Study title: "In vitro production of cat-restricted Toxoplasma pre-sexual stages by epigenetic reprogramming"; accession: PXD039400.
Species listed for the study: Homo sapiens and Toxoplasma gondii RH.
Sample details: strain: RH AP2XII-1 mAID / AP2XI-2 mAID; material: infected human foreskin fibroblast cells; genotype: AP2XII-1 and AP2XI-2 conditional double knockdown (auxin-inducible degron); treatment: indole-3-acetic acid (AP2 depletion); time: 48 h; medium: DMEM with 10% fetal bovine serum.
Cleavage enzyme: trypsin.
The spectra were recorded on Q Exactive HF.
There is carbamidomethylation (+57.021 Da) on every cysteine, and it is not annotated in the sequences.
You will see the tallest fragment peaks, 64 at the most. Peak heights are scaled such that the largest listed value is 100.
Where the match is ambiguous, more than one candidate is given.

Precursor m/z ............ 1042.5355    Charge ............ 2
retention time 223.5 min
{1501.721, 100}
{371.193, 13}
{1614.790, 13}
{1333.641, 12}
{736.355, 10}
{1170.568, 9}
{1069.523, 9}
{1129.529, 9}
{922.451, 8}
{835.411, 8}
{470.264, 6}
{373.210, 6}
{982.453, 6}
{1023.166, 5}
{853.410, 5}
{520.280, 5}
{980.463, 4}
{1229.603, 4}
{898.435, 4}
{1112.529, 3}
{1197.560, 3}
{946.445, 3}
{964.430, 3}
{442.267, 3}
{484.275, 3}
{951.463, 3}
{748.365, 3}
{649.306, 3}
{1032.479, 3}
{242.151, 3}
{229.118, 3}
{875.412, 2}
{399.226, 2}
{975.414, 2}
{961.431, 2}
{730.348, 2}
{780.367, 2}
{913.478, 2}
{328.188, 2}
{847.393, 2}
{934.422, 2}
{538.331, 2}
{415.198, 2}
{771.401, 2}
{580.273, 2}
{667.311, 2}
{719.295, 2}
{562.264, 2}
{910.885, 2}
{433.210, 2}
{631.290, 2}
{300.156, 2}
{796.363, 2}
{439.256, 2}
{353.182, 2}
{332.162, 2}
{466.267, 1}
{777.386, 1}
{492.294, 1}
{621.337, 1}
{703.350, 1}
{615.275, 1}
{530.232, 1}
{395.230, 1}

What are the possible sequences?
AAVEVLPAYTFSVSEFPEK
Confidence: almost certain, 99%

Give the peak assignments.
int VE	229.118
b3	242.151
int AVE	300.156
int VEV	328.188
int PAY	332.162
b4-H2O	353.182
b4	371.193
y3	373.210
int AVEV	399.226
int PAYT	433.210
int EVLP	439.256
a5	442.267
b5	470.264
y4	520.280
int PAYTF	580.273
y11++	667.311
y6	736.355
y7	835.411
y8	922.451
y9	1069.523
y10	1170.568
y11	1333.641
y13	1501.721
y14	1614.790

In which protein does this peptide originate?
SAG-related sequence protein SRS48K (TGVEG_441960, V4YIR2, Toxoplasma gondii), residues 286 to 304; the same sequence is also encoded elsewhere (other genes: 1).

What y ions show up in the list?
y3, y4, y6, y7, y8, y9, y10, y11, y13 and y14.

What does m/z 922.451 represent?
That peak, m/z 922.451, is y8: the last 8 residues (SVSEFPEK), charge 1+.